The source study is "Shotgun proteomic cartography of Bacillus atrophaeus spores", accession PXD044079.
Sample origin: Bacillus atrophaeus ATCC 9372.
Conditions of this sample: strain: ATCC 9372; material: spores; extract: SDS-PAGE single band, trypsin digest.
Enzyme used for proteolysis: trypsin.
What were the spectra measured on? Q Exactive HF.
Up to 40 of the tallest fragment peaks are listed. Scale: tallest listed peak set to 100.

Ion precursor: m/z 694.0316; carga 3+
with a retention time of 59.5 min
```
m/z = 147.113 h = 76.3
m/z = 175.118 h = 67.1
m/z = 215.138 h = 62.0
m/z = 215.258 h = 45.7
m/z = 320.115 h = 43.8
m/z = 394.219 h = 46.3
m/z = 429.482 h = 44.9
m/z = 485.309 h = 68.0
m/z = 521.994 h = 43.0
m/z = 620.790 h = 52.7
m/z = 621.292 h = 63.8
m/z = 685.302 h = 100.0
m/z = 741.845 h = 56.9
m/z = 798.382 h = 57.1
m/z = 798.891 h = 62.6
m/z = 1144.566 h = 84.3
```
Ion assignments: 147.113 [y1], 485.309 [y4], 620.790 [b11^2+], 685.302 [b12^2+], 741.845 [b13^2+], 798.382 [b14^2+], 621.292 [b11^2+ isotope], 798.891 [b14^2+ isotope]
Peptide call: MGADHVINHHQELLPQLK, 90%
Modified residues: none
Monoisotopic mass: 2079.0684 Da
Mass error: +2.2 ppm
Intensity explained: 55%
Source protein: Zinc-type alcohol dehydrogenase-like protein (BATR1942_01760, A0ABM5LU97)
Protein positions: 191-208
Protein's organism: Bacillus atrophaeus
Measured neutral mass: 2079.073 Da